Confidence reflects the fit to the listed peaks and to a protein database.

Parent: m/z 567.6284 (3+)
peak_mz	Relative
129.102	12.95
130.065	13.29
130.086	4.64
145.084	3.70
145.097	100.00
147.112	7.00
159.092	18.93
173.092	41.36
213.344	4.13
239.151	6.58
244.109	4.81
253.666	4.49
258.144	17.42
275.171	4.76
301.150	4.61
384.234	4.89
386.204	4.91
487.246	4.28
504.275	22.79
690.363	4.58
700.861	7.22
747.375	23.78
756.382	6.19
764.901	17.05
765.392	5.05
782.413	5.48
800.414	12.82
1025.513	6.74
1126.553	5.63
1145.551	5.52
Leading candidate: TAQVRPATEGWTQQK, probability 0.99
Formula: C73H117N23O24
Theoretical neutral mass: 1699.8642 Da
Mass error: -0.5 ppm
Backbone bonds with an ion: 9 of 14
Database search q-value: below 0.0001
Source protein: Probable dual-specificity RNA methyltransferase RlmN (rlmN, A0A4Y4BAH4)
Location: 33-47
Precursor neutral mass: 1699.863 Da
Explained peaks: 129.102 y1-18, 130.086 y1-17, 145.097 a2, 147.112 y1, 159.092 immonium W, 173.092 b2, 244.109 internal-GW, 258.144 y2-17, 275.171 y2, 301.150 b3, 384.234 internal-QVR, 386.204 y3-17, 487.246 y4-17, 504.275 y4, 690.363 y5, 700.861 y12^2+, 747.375 y6, 756.382 y13-17^2+, 764.901 y13^2+, 800.414 y14^2+, 1145.551 y10

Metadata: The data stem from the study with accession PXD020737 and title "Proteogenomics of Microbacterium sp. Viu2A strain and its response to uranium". The sample material stems from Microbacterium sp. Sample details: strain: Viu2A. The enzyme used for digestion was trypsin. Instrument used: Q Exactive HF.